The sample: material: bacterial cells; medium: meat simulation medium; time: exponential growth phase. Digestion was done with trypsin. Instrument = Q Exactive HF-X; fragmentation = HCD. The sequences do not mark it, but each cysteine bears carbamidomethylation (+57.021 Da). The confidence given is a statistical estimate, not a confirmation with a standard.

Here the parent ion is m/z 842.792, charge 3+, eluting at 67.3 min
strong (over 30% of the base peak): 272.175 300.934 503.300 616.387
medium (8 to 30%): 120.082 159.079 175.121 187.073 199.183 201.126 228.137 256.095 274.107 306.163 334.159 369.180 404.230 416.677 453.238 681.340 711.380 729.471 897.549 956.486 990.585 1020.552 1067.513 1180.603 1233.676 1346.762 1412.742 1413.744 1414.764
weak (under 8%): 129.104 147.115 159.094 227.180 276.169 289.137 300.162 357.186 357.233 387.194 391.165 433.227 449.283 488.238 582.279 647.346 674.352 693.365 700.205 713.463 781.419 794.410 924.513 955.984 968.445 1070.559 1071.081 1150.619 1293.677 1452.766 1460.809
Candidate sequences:
* DASLTLDDHVILNEFNLLVQTR - very high
Modified residues: none
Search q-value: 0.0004
Protein: ABC-F family ATP-binding cassette domain-containing protein (RAK27_17765, A0AAW9KBI4)
Location: 324-345
Precursor neutral mass: 2525.354 Da
Order not fixed by the main ion series: D1-A2, L6-H9, N13-E14, F15-N16
Peak identities:
m/z 120.082: F immonium
m/z 159.079: a2
m/z 175.121: y1
m/z 187.073: b2
m/z 199.183: IL-CO internal
m/z 201.126: SL internal
m/z 227.180: IL internal
m/z 228.137: LN internal
m/z 256.095: b3-H2O
m/z 274.107: b3
m/z 276.169: y2
m/z 369.180: b4-H2O
m/z 387.194: b4
m/z 391.165: NEF internal
m/z 404.230: y3
m/z 488.238: b5
m/z 503.300: y4
m/z 616.387: y5
m/z 647.346: b12(2+)
m/z 729.471: y6
m/z 955.984: b17(2+)
m/z 956.486: b17(2+) M+1
m/z 968.445: b9
m/z 990.585: y8
m/z 1067.513: b10
m/z 1180.603: b11
m/z 1233.676: y10
m/z 1293.677: b12
m/z 1346.762: y11